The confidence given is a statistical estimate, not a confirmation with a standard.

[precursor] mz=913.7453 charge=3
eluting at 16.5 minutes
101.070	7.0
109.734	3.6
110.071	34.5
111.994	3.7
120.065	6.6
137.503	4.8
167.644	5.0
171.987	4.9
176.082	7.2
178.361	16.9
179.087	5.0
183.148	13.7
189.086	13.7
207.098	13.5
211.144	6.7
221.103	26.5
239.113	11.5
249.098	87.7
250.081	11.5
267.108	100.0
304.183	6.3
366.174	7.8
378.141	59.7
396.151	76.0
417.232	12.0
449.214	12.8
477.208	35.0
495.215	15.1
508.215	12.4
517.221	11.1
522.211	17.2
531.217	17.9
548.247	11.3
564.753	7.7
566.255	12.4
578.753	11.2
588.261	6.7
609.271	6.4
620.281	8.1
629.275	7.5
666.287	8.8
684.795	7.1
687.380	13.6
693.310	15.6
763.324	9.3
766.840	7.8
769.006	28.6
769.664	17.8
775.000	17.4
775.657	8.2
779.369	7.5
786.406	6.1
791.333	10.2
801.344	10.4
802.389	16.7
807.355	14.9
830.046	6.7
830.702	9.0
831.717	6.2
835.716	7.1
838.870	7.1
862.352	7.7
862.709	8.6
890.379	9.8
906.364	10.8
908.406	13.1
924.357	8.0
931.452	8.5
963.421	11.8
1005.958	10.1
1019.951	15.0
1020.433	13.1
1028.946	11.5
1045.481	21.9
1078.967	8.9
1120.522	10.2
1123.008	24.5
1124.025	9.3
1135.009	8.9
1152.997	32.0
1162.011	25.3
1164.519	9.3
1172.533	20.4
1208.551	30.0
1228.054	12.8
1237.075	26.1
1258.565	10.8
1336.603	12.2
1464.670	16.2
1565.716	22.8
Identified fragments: 120.065 y1+ +T, 207.098 y2+ +S, 417.232 y4+ +PI, 687.380 y6+ +RN, 931.452 y8+ +ED, 1045.481 y9+ +N, 1208.551 y10+ +Y, 1336.603 y11+ +Q, 1464.670 y12+ +Q, 1565.716 y13+ +T, 1123.008 y19++, 1172.533 y20++ +V, 1237.075 y21++ +E, 267.108 b2+ +EH, 396.151 b3+ +E, 495.215 b4+ +V, 566.255 b5+ +A, 924.357 b8+ +QDD, 531.217 b9++ +H, 1162.011 b19++, 189.086 y2-H2O+, 1078.967 y18-NH3++, 1228.054 y21-H2O++, 249.098 b2-H2O+, 378.141 b3-H2O+, 477.208 b4-H2O+, 548.247 b5-H2O+, 791.333 b7-H2O+, 906.364 b8-H2O+, 522.211 b9-H2O++, 578.753 b10-H2O++, 629.275 b11-H2O++, 693.310 b12-H2O++, 838.870 b14-H2O++, 1152.997 b19-H2O++, 1258.565 b21-NH3++, 239.113 a2+, 183.148 int(PI-CO), 211.144 int(PI), 366.174 int(HEV), 101.070 imm Q, 110.071 imm H
Plausible peptides:
* EHEVAQDDHLTQQYNEDRNPIST, probability 0.99
Mods: none; Elemental formula: C113H171N35O45; Error: -1.0 ppm; Cleavages seen: 16 of 22; Source protein: Semenogelin-2 (SEMG2, Q02383); Position in protein: 560-582; Organism: Homo sapiens; Neutral mass: 2738.214 Da; Specificity: one end was not made by the enzyme; Stretches of unproven order: E1-H2, Q6-D8, E16-D17, R18-N19, P20-I21

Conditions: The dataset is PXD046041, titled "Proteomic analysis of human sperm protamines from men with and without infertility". Organism(s): Homo sapiens. Recorded for this sample: material: sperm; extract: acid-extracted protamines, gel bands of protamine 1 and 2. The digesting enzyme was trypsin. Note that the instrument was Orbitrap Fusion Lumos.